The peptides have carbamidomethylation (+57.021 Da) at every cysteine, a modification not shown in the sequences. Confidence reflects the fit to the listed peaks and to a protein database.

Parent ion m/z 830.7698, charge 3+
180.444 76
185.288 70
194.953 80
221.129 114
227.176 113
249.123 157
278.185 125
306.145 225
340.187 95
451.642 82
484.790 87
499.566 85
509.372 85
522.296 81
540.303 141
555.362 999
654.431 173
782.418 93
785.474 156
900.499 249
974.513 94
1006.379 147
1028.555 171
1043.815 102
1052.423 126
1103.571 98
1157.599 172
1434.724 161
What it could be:
1. TFGVPLESLIEFEQDMVPAIVR	0.90
Precursor mass error: -0.0 ppm
Matched intensity: 66%
Bond coverage: 8 of 21
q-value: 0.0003
From protein: RHO GTPase-activating protein RGD1 (RGD1, P38339)
Protein positions: 469-490
Residues the ladder does not order: T1-F2, V4-F12, P18-R22
Peak assignments: [(221.129, "a2"), (227.176, "internal LI"), (249.123, "b2"), (278.185, "y5^2"), (306.145, "b3"), (340.187, "internal PLE"), (540.303, "internal PLESL"), (555.362, "y5"), (654.431, "y6"), (785.474, "y7"), (900.499, "y8"), (1028.555, "y9"), (1157.599, "y10")]

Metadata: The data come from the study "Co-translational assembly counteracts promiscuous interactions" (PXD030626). The sample was sourced from Saccharomyces cerevisiae. Recorded for this sample: material: affinity pull-down eluate. Proteins were cut into peptides with trypsin. Instrument for these spectra: Orbitrap Fusion Lumos. Peaks come from MaxQuant's processed lists, in which most multiply charged fragments are given as 1+.